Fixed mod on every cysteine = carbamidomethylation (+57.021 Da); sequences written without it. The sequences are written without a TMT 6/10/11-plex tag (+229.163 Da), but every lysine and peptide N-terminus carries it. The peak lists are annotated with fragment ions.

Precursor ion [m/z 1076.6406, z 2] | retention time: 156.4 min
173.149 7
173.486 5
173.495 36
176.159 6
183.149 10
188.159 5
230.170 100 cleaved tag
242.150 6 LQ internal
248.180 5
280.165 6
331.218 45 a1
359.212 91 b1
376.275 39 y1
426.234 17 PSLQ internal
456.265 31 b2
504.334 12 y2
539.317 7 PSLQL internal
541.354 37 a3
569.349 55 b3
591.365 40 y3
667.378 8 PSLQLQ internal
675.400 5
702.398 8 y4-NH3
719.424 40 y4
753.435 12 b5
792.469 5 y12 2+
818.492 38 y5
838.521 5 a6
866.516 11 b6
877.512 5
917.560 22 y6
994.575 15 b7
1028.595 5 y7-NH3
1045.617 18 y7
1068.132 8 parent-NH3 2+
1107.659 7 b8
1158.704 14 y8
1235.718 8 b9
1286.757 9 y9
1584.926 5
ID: EPLPSLQLQVVQSQK - very high, 99%
PTMs: only the fixed ones
Calculated monoisotopic mass: 2151.2669 Da
Precursor mass error: -0.1 ppm
Intensity explained: 88%
Bond coverage: 13 of 14
Measured neutral mass: 2151.267 Da

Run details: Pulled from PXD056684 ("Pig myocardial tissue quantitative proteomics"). The origin of the sample is Sus scrofa domesticus. Sample details: strain: Large White; material: myocardial tissue. Enzymatic digestion was performed using trypsin. Instrument: Orbitrap Fusion, HCD.